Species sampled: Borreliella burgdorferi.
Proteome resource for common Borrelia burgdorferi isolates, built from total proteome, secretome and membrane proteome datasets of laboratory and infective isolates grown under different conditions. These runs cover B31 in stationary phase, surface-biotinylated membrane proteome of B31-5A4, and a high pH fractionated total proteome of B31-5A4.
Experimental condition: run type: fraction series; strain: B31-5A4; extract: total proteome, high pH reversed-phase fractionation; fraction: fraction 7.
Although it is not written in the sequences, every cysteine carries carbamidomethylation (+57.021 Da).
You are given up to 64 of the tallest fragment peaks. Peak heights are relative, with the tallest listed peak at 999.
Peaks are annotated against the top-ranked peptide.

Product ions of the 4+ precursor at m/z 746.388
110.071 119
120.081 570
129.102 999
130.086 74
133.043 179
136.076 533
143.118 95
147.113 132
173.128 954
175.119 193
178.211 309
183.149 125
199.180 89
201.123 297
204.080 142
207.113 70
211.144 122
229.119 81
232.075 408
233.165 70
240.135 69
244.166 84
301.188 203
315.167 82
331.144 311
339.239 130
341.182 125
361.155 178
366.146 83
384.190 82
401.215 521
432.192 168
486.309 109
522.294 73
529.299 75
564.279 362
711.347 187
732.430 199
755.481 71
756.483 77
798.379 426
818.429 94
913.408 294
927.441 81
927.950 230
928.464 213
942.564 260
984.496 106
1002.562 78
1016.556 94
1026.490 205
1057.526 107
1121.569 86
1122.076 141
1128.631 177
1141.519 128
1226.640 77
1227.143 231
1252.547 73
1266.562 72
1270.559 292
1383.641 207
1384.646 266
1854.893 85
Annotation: 175.119 y1+ +R; 401.215 y3+ +PE; 564.279 y4+ +Y; 711.347 y5+ +F; 798.379 y6+ +S; 913.408 y7+ +D; 1026.490 y8+ +L; 1141.519 y9+ +D; 1270.559 y10+ +E; 1383.641 y11+ +I; 927.441 y16++; 1057.526 y18++ +FI; 1121.569 y19++ +K; 1226.640 y21++ +PI; 201.123 b2+ +SI; 361.155 b3+ +C; 432.192 b4+ +A; 1016.556 b9+; 384.190 y3-NH3+; 1252.547 y10-H2O+; 173.128 a2+; 183.149 int PI-CO; 204.080 int CA-CO; 211.144 int PI; 229.119 int DL; 232.075 int CA; 315.167 int GEK; 331.144 int CAV; 339.239 int PIK; 486.309 int PIKF; 120.081 Imm-F; 133.043 Imm-C(cam); 136.076 Imm-Y; 1122.076 y19++ isotope; 1384.646 y11+ isotope
Sequences that fit:
- SICAVPIKFIGVGEKIEDLDSFYPER (0.99)
Elemental formula: C136H212N32O41S; Theoretical neutral mass: 2981.5208 Da; Intensity explained: 64%; Cleavages seen: 18 of 25; Order not shown by the fragments: S1-I2, P6-I7, G11-K15, P24-E25